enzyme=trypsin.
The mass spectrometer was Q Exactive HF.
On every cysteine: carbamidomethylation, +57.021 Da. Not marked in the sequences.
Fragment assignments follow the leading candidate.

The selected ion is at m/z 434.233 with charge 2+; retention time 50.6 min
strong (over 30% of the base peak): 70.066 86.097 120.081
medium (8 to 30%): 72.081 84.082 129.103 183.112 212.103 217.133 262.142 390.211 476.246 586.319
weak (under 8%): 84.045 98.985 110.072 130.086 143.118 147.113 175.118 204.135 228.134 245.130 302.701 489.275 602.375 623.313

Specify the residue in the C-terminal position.
K, that is, lysine.

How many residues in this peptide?
8 residues in total.

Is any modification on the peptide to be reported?
Reportable modification: yes; cyclisation to pyroglutamate on the N-terminus.

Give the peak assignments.
  70.066 immonium P
  72.081 immonium V
  84.045 a1
  84.082 immonium K-NH3
  86.097 immonium L/I
  129.103 y1-H2O
  130.086 y1-NH3
  147.113 y1
  183.112 a2
  212.103 int. PN
  228.134 int. NL
  262.142 y2
  489.275 y4
  586.319 y5

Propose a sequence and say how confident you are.
1) (-17.03)-QVAPNLDK [confident, 99%]

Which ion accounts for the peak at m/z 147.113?
m/z 147.113: y1, the last residue (K), charge 1+.